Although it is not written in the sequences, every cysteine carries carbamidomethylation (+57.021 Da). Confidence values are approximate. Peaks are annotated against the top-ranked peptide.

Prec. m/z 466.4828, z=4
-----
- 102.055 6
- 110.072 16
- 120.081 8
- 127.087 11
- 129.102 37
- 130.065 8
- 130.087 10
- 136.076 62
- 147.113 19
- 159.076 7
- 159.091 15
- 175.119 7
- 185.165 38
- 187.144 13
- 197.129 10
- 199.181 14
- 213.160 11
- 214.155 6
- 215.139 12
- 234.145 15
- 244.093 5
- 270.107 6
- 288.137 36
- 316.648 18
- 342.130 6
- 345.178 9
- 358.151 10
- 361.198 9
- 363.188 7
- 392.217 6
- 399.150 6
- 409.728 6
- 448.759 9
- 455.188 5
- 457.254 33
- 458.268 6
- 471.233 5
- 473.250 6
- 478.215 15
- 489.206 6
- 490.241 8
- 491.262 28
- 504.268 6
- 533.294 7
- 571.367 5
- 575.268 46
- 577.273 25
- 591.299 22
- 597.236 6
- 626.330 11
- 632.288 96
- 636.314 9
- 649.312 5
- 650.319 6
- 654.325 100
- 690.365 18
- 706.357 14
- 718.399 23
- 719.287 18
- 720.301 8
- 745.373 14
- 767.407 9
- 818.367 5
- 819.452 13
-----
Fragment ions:
- 175.12: y(1) +R
- 489.21: y(8)²⁺
- 597.24: y(10)²⁺ +TD
- 818.37: y(14)²⁺
- 571.37: b(5)
- 706.36: b(13)²⁺
- 471.23: b(13)³⁺
- 102.06: imm(E)
- 110.07: imm(H)
- 136.08: imm(Y)
Peptide matches:
1. KVMVIVTDGESHDNYR [probable, 90%]
Formula: C79H127N23O27S; Calculated monoisotopic mass: 1861.8992 Da; Precursor mass error: +1.5 ppm; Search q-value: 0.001; Protein match: Integrin alpha-1 (Itga1, Q3V3R4); Protein positions: 274-289; Organism: Mus musculus; Residues whose order the peaks leave open: K1-V2, M3-I5, T7-D8, G9-D13, N14-Y15
Likely co-fragmented peptide: KAFSGYLGPDESK, 3+, precursor 466.90. Ions: y(1) 147.11, y(2) 234.15, y(3) 363.19, y(4) 478.22, b(5) 491.26, y(5) 575.27, y(6) 632.29, b(6) 654.33, y(7) 745.37, b(7) 767.41

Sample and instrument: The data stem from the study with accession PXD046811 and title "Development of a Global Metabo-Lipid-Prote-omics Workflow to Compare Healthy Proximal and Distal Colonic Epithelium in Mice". The sample was prepared from Mus musculus. The sample was digested using trypsin. Peptides were fragmented with HCD and the spectra were recorded on Q Exactive HF-X.